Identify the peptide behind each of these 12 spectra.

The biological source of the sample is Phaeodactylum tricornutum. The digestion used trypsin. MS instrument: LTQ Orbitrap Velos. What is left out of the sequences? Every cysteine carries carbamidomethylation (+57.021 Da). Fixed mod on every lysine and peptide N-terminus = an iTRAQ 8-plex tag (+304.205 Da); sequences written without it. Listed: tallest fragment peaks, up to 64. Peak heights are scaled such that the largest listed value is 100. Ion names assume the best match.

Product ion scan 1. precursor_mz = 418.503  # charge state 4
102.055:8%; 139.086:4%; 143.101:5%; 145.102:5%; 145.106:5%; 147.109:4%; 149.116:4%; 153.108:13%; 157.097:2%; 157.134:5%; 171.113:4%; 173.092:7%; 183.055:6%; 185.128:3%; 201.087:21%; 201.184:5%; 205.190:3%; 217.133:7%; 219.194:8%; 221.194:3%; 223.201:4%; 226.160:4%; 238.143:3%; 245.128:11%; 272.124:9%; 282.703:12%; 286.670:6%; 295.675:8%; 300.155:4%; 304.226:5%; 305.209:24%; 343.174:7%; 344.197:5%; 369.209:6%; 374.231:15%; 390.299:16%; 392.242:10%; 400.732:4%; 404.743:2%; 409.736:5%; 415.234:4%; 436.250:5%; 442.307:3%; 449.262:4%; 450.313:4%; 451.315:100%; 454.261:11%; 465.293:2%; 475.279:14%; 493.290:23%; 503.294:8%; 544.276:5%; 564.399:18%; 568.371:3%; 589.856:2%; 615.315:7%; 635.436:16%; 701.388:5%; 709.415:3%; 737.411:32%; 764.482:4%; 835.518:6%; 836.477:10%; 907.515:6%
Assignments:
* 102.055 = E immonium
* 157.134 = int. AL-CO
* 171.113 = int. VA
* 173.092 = int. AE-CO
* 185.128 = int. AL
* 201.087 = int. AE
* 217.133 = int. PF-CO
* 226.160 = y1^2
* 245.128 = int. PF
* 272.124 = int. AEA
* 282.703 = y2^2
* 300.155 = int. VAE
* 305.209 = intact tag
* 344.197 = int. PFV
* 374.231 = y4-NH3^2
* 392.242 = b1
* 415.234 = int. PFVA
* 451.315 = y1
* 465.293 = a2
* 475.279 = b2-H2O
* 493.290 = b2
* 544.276 = int. PFVAE
* 564.399 = y2
* 589.856 = y8^2
* 615.315 = int. PFVAEA
* 635.436 = y3
* 709.415 = a4
* 737.411 = b4
* 764.482 = y4
* 835.518 = y5
* 836.477 = b5
* 907.515 = b6
Matches:
* STPFVAEALK [99%]
Chemical formula: C63[13C]14H127N17[15N]2O21
Monoisotopic mass: 1669.9864 Da
Explained intensity: 70%
Backbone bonds with an ion: 8 of 9
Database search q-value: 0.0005
Species: Phaeodactylum tricornutum

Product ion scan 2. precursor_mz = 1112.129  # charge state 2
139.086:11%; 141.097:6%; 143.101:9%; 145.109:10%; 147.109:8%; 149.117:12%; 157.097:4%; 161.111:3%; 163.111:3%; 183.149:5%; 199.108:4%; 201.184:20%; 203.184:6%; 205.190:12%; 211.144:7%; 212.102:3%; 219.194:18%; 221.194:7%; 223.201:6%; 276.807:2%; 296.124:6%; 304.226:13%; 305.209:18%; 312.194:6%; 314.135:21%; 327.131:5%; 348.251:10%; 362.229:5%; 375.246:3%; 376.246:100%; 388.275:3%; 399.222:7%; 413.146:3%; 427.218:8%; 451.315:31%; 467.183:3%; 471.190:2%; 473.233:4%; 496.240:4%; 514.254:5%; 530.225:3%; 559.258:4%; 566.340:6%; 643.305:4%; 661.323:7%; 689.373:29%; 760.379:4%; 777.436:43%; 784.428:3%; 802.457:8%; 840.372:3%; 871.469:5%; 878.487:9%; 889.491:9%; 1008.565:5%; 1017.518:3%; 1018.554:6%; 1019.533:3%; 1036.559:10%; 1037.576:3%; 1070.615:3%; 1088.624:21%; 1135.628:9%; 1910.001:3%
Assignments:
* 183.149 = int. PL-CO
* 199.108 = int. PT
* 211.144 = int. PL
* 212.102 = int. PN
* 296.124 = int. PTD-H2O
* 305.209 = intact tag
* 314.135 = int. PTD
* 327.131 = int. PND
* 348.251 = a1
* 376.246 = b1
* 427.218 = int. PTDI
* 451.315 = y1
* 566.340 = y2
* 689.373 = b4
* 777.436 = y4
* 802.457 = b5
* 871.469 = b6-H2O
* 878.487 = y5
* 889.491 = b6
* 1008.565 = a7
* 1018.554 = b7-H2O
* 1036.559 = b7
* 1070.615 = y7-H2O
* 1088.624 = y7
* 1135.628 = b8
Matches:
* APTDISFVPLTPNDK [99%]
Chemical formula: C87[13C]14H163N23[15N]2O30
Monoisotopic mass: 2222.2408 Da
Explained intensity: 62%
Backbone bonds with an ion: 10 of 14
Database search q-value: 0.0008
Species: Phaeodactylum tricornutum

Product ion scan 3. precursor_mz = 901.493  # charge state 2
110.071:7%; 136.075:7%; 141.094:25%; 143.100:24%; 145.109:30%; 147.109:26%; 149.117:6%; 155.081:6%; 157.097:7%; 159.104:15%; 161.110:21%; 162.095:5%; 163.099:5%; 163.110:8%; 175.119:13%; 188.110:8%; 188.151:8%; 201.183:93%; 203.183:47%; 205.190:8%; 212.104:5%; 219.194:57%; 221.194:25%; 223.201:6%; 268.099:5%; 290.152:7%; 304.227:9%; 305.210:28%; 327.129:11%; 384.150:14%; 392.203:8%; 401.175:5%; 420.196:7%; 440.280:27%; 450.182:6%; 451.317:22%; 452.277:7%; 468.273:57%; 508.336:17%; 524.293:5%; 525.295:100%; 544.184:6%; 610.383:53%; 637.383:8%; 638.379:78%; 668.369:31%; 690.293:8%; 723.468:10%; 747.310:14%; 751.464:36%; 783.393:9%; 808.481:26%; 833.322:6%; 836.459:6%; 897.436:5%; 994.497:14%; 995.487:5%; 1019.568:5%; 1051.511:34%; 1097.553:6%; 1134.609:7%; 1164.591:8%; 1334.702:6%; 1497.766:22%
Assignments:
* 136.075 = Y immonium
* 155.081 = int. GP
* 212.104 = int. PN
* 305.210 = intact tag
* 327.129 = int. PND
* 384.150 = int. GPND
* 440.280 = a1
* 451.317 = y1
* 468.273 = b1
* 508.336 = y2
* 525.295 = b2
* 610.383 = a3
* 638.379 = b3
* 668.369 = y3
* 723.468 = a4
* 751.464 = b4
* 783.393 = y4
* 808.481 = b5
* 897.436 = y5
* 994.497 = y6
* 1019.568 = b7
* 1051.511 = y7
* 1134.609 = b8
* 1164.591 = y8
* 1334.702 = y10
Matches:
* YGLLGPNDCGK [99%]
Chemical formula: C65[13C]14H128N20[15N]2O23S
Monoisotopic mass: 1800.9654 Da
Explained intensity: 51%
Backbone bonds with an ion: 10 of 10
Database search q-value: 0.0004
Species: Phaeodactylum tricornutum

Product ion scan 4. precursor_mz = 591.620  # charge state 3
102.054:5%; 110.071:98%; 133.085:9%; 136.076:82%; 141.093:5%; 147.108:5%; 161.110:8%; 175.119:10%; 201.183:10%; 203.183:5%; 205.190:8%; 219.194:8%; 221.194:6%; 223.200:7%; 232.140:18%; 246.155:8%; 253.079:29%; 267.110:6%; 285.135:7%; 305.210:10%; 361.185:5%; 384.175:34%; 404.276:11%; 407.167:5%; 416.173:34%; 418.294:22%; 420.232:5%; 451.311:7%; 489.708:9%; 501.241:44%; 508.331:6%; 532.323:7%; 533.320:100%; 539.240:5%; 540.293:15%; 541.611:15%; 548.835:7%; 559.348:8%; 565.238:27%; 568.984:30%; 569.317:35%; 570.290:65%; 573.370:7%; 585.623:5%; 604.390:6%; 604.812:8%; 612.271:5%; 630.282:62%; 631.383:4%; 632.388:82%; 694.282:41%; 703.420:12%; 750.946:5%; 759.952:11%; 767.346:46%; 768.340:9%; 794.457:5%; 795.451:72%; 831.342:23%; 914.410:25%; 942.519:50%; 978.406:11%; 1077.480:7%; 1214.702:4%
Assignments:
* 102.054 = E immonium
* 110.071 = H immonium
* 136.076 = Y immonium
* 175.119 = y1
* 232.140 = y2
* 267.110 = int. HE
* 285.135 = int. FH
* 305.210 = intact tag
* 361.185 = y3
* 384.175 = y7-CH4SO^2
* 407.167 = y7-H2O^2
* 416.173 = y7^2
* 418.294 = b1
* 489.708 = y8^2
* 501.241 = y5-CH4SO
* 533.320 = b2
* 540.293 = b6^2
* 565.238 = y5
* 570.290 = precursor-CH4SO^3
* 585.623 = precursor-H2O^3
* 604.390 = a3
* 604.812 = b7^2
* 630.282 = y6-CH4SO
* 632.388 = b3
* 694.282 = y6
* 767.346 = y7-CH4SO
* 795.451 = b4
* 831.342 = y7
* 914.410 = y8-CH4SO
* 942.519 = b5
* 978.406 = y8
Matches:
* IDVYFHEGM(ox)EGR [99%]
Chemical formula: C71[13C]7H117N20[15N]O24S
Monoisotopic mass: 1771.8506 Da
Explained intensity: 77%
Backbone bonds with an ion: 10 of 11
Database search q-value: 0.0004

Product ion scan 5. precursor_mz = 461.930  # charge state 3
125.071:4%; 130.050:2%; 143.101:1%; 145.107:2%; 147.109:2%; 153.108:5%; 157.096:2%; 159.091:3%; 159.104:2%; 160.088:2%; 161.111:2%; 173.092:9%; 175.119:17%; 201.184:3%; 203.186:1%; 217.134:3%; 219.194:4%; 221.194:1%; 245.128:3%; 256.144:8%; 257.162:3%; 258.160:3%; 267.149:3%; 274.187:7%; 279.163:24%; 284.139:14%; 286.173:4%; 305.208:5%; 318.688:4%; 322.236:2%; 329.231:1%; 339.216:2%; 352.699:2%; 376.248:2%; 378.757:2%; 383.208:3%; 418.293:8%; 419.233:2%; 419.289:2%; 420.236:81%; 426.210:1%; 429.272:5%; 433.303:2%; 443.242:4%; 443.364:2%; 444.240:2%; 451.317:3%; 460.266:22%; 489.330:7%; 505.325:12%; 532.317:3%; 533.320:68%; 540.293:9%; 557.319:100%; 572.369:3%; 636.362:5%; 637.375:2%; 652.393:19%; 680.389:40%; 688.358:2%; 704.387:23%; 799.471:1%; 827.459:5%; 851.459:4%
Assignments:
* 159.091 = W immonium
* 175.119 = y1
* 217.134 = int. FP-CO
* 245.128 = int. FP
* 256.144 = int. PW-CO
* 257.162 = y2-NH3
* 274.187 = y2
* 279.163 = y4^2
* 284.139 = int. PW
* 352.699 = y5^2
* 383.208 = int. PWV
* 420.236 = b1
* 443.242 = y3-NH3
* 460.266 = y3
* 505.325 = a2
* 533.320 = b2
* 540.293 = y4-NH3
* 557.319 = y4
* 652.393 = a3
* 680.389 = b3
* 704.387 = y5
* 827.459 = b4
* 851.459 = y6
Matches:
* DLFFPWVR [99%]
Chemical formula: C62[13C]7H98N15[15N]O14
Monoisotopic mass: 1382.7654 Da
Explained intensity: 80%
Backbone bonds with an ion: 7 of 7
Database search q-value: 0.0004
Species: Phaeodactylum tricornutum

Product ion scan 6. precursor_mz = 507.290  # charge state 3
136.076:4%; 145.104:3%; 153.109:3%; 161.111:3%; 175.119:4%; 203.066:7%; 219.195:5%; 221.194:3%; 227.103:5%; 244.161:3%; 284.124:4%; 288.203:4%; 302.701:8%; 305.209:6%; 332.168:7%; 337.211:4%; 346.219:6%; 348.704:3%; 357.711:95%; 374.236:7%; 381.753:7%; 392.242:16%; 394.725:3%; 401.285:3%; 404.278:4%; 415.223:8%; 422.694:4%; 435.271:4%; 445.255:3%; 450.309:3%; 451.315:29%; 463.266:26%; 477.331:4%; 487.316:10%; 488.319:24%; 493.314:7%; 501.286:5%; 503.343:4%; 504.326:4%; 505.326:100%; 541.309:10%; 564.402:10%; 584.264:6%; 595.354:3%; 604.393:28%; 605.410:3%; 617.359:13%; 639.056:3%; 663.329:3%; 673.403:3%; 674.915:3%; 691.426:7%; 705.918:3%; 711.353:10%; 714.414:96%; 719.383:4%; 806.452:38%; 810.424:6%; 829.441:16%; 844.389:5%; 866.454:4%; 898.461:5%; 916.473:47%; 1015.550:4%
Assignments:
* 175.119 = y1
* 203.066 = int. SD
* 227.103 = int. PE
* 288.203 = y2
* 348.704 = y6-H2O^2
* 357.711 = y6^2
* 392.242 = b1
* 401.285 = y3
* 415.223 = y7^2
* 477.331 = a2
* 487.316 = b2-H2O
* 488.319 = y4
* 501.286 = precursor-H2O^3
* 505.326 = b2
* 604.393 = b3
* 617.359 = y5
* 691.426 = b4
* 714.414 = y6
* 806.452 = b5
* 829.441 = y7
* 898.461 = y8-H2O
* 916.473 = y8
* 1015.550 = y9
Matches:
* SLVSDPESIIR [99%]
Chemical formula: C59[13C]7H114N17[15N]O22
Monoisotopic mass: 1518.8560 Da
Explained intensity: 69%
Backbone bonds with an ion: 10 of 10
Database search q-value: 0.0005
Species: Phaeodactylum tricornutum

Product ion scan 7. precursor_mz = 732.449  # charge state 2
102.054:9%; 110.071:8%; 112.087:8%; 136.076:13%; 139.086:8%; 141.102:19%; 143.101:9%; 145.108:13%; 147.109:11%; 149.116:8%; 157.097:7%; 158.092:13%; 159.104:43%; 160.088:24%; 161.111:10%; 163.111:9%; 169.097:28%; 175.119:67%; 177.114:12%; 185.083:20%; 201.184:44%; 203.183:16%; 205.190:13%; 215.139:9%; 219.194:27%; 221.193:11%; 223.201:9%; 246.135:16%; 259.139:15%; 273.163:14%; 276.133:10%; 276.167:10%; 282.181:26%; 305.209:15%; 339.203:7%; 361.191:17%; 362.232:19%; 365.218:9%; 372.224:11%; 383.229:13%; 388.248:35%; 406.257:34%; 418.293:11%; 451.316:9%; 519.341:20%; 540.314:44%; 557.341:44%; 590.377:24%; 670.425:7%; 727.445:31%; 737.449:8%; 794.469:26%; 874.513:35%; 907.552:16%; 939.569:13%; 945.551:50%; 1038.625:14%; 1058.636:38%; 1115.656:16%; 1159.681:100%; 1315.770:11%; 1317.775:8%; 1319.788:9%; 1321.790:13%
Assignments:
* 112.087 = R-NH3 immonium
* 158.092 = y1-NH3
* 175.119 = y1
* 259.139 = y2-NH3
* 276.133 = int. AFG
* 276.167 = y2
* 282.181 = int. LPA
* 339.203 = int. GLPA
* 372.224 = y3-NH3
* 383.229 = int. PALT
* 406.257 = b1
* 519.341 = b2
* 540.314 = y5-NH3
* 557.341 = y5
* 590.377 = b3
* 670.425 = y6
* 727.445 = y7
* 737.449 = b4
* 794.469 = b5
* 874.513 = y8
* 907.552 = b6
* 945.551 = y9
* 1058.636 = y10
Matches:
* TLAFGLPALTR [99%]
Chemical formula: C61[13C]7H114N17[15N]O17
Monoisotopic mass: 1462.8815 Da
Explained intensity: 44%
Backbone bonds with an ion: 8 of 10
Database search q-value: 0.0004
Species: Phaeodactylum tricornutum

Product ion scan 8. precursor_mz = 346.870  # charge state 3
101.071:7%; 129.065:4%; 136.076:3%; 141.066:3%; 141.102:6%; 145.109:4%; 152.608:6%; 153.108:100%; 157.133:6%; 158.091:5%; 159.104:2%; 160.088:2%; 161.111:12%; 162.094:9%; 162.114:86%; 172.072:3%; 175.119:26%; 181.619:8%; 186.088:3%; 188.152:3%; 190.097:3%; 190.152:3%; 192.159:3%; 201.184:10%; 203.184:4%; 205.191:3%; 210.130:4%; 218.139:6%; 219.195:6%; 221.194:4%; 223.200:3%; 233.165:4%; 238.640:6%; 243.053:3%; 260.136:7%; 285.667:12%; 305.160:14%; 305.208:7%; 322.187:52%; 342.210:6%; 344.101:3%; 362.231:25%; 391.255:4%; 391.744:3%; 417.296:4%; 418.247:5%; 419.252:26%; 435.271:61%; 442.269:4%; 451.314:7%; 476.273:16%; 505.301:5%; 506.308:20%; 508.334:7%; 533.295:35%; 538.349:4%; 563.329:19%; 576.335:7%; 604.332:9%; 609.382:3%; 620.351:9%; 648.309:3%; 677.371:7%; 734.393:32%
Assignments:
* 101.071 = int. GA-CO
* 129.065 = int. GA
* 158.091 = y1-NH3
* 172.072 = int. GGG
* 175.119 = y1
* 186.088 = int. GGA
* 218.139 = y3^2
* 305.160 = y2-NH3
* 322.187 = y2
* 362.231 = b1
* 418.247 = y3-NH3
* 419.252 = b2
* 435.271 = y3
* 476.273 = b3
* 505.301 = a4
* 506.308 = y4
* 533.295 = b4
* 563.329 = y5
* 604.332 = b5
* 620.351 = y6
* 677.371 = y7
Matches:
* GGGGALFR [99%]
Chemical formula: C39[13C]7H75N14[15N]O12
Monoisotopic mass: 1037.5925 Da
Explained intensity: 46%
Backbone bonds with an ion: 7 of 7
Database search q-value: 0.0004
Species: Phaeodactylum tricornutum

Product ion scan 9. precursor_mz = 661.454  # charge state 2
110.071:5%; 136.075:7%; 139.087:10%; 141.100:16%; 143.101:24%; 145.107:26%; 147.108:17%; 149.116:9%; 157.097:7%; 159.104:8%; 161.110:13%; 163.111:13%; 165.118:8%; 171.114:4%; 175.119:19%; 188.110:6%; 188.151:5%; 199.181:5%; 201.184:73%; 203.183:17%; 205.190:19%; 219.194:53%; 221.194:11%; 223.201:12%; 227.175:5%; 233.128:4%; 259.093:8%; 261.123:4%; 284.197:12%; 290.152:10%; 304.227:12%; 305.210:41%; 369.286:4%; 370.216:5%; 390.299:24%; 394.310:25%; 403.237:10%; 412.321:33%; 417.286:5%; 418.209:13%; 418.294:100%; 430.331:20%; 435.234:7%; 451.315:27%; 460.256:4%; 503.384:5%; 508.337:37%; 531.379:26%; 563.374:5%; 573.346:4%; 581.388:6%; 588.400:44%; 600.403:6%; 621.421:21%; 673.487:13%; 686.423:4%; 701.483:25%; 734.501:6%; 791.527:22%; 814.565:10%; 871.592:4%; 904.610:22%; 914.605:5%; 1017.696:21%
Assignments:
* 284.197 = int. LGL
* 305.210 = intact tag
* 390.299 = a1
* 418.294 = b1
* 451.315 = y1
* 503.384 = a2
* 508.337 = y2
* 531.379 = b2
* 588.400 = b3
* 621.421 = y3
* 673.487 = a4
* 701.483 = b4
* 734.501 = y4
* 791.527 = y5
* 814.565 = b5
* 871.592 = b6
* 904.610 = y6
Matches:
* ILGLLGK [99%]
Chemical formula: C48[13C]14H112N14[15N]2O14
Monoisotopic mass: 1320.8954 Da
Explained intensity: 42%
Backbone bonds with an ion: 6 of 6
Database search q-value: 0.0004
Species: Phaeodactylum tricornutum

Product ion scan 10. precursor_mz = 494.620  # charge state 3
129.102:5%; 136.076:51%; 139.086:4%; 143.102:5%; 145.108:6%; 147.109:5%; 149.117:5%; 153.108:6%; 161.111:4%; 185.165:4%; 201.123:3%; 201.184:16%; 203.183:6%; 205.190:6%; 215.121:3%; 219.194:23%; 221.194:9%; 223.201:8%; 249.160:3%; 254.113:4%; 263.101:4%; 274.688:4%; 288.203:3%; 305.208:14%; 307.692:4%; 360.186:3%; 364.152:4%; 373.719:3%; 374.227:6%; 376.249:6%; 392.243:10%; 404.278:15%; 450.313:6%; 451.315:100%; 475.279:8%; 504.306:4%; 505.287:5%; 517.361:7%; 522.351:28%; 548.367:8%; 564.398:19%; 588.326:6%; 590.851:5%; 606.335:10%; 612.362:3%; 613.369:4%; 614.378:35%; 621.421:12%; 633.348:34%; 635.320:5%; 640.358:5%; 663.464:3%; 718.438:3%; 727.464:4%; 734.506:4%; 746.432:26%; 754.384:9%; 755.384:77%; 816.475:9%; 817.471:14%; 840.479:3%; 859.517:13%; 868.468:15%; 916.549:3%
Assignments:
* 136.076 = Y immonium
* 263.101 = int. FD
* 307.692 = y2^2
* 392.243 = b1
* 451.315 = y1
* 475.279 = b2-H2O
* 612.362 = a3
* 614.378 = y2
* 640.358 = b3
* 727.464 = y3
* 755.384 = b4
* 868.468 = b5
Matches:
* STFDLYK [95%]
Chemical formula: C55[13C]14H108N14[15N]2O19
Monoisotopic mass: 1480.8387 Da
Explained intensity: 43%
Backbone bonds with an ion: 5 of 6
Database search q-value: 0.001
Species: Phaeodactylum tricornutum

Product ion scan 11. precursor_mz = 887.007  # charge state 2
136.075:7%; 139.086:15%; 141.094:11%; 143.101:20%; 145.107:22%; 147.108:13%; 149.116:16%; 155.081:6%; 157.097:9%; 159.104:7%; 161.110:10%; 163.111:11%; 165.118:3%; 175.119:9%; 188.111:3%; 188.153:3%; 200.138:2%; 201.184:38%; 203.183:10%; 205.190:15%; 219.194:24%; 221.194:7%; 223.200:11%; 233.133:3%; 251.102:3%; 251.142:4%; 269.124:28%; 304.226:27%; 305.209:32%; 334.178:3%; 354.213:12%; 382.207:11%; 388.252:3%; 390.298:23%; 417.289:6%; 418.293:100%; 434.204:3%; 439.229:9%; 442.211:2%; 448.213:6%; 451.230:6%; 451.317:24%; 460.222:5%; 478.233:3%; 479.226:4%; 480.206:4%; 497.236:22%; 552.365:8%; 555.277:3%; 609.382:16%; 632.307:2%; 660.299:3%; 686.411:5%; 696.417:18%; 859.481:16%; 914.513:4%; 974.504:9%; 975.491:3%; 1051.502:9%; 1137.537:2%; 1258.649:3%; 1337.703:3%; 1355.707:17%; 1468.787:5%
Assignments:
* 136.075 = Y immonium
* 269.124 = int. PGN
* 305.209 = intact tag
* 382.207 = int. PGNI
* 390.298 = a1
* 418.293 = b1
* 451.317 = y1
* 497.236 = int. PGNID
* 552.365 = y2
* 609.382 = y3
* 660.299 = int. PGNIDY
* 686.411 = b4
* 696.417 = y4
* 859.481 = y5
* 914.513 = b6
* 974.504 = y6
* 1258.649 = y9
* 1337.703 = y10-H2O
* 1355.707 = y10
Matches:
* LPGNIDYSGTK [99%]
Chemical formula: C65[13C]14H129N19[15N]2O24
Monoisotopic mass: 1771.9930 Da
Explained intensity: 47%
Backbone bonds with an ion: 9 of 10
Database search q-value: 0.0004
Species: Phaeodactylum tricornutum

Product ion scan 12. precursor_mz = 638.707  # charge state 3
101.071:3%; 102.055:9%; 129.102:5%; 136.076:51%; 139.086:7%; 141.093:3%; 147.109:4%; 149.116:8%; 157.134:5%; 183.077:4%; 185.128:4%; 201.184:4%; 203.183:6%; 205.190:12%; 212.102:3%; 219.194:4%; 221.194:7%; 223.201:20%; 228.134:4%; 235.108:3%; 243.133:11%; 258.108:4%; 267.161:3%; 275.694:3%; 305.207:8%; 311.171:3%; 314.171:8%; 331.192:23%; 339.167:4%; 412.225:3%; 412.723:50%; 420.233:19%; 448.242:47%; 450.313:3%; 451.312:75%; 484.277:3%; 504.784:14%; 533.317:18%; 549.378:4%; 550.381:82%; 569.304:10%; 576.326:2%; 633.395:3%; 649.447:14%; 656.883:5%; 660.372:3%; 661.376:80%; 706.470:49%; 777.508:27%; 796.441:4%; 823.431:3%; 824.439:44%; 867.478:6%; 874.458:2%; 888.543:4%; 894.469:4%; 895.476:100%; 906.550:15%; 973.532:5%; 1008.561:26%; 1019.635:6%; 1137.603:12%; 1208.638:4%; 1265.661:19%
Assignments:
* 101.071 = Q immonium
* 102.055 = E immonium
* 136.076 = Y immonium
* 157.134 = int. AI-CO
* 185.128 = int. AI
* 228.134 = int. AGV
* 235.108 = int. YA
* 243.133 = int. IE
* 258.108 = int. EAG
* 275.694 = y2^2
* 314.171 = int. AIE
* 420.233 = b1
* 451.312 = y1
* 533.317 = b2
* 550.381 = y2
* 649.447 = y3
* 661.376 = b3
* 706.470 = y4
* 777.508 = y5
* 796.441 = a4
* 824.439 = b4
* 867.478 = a5
* 888.543 = y6-H2O
* 895.476 = b5
* 906.550 = y6
* 1008.561 = b6
* 1019.635 = y7
* 1137.603 = b7
* 1208.638 = b8
* 1265.661 = b9
Matches:
* DIQYAIEAGVVK [99%]
Chemical formula: C73[13C]14H144N20[15N]2O25
Monoisotopic mass: 1913.1083 Da
Explained intensity: 71%
Backbone bonds with an ion: 11 of 11
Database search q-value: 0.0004